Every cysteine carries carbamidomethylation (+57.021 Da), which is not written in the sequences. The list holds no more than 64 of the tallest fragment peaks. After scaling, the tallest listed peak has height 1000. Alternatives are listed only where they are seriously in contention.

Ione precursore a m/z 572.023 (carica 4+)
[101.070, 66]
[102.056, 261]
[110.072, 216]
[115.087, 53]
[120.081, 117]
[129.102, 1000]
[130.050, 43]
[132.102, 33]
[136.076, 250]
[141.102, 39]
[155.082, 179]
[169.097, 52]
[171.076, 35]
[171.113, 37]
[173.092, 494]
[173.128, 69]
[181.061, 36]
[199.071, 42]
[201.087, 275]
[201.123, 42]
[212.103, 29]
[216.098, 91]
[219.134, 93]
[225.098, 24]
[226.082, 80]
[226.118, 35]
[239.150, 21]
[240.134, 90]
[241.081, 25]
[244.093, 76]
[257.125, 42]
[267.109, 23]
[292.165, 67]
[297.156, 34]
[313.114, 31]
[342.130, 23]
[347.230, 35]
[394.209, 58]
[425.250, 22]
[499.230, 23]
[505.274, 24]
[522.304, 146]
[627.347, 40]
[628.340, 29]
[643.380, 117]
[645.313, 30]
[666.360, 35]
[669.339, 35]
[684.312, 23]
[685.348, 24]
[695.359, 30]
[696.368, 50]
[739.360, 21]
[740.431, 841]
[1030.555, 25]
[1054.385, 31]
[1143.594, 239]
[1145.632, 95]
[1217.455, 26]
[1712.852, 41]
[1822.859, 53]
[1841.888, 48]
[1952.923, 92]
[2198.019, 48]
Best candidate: AENEEDEHSVNYKPPAQKSI [99%]
Modifications: none; Elemental formula: C97H149N27O37; Monoisotopic mass: 2284.0608 Da; Cleavages seen: 10 of 19; Species: Mus musculus; Precursor neutral mass: 2284.063 Da; Stretches of unproven order: A1-E2, N3-E4, D6-H8, S9-V10, N11-K13, P15-Q17
Explained peaks:
740.431: y7
173.092: a2
201.087: b2
102.056: immonium E
136.076: immonium Y
110.072: immonium H
522.304: int PPAQK
643.380: y6
1145.632: y10
219.134: y2
1952.923: y17-H2O
216.098: int EN-CO
226.082: int EN-H2O
244.093: int EN
292.165: int YK
101.070: immonium Q
394.209: int PPAQ
169.097: int PA
1841.888: y16
201.123: y2-H2O
1712.852: y15
141.102: int PA-CO
347.230: y3
666.360: y12++
297.156: int PAQ
132.102: y1
225.098: int HS
505.274: int VNYK
267.109: int EH
425.250: int PAQK

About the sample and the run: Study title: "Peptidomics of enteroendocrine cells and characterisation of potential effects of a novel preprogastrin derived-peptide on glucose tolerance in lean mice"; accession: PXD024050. Organism(s): Mus musculus. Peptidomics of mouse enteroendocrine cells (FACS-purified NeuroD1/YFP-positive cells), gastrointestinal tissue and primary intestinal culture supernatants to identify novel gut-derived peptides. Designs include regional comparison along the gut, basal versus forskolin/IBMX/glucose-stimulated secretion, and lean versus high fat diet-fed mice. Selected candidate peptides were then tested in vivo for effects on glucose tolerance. The peptides were measured without protease digestion. Measurements were performed with Q Exactive as the instrument.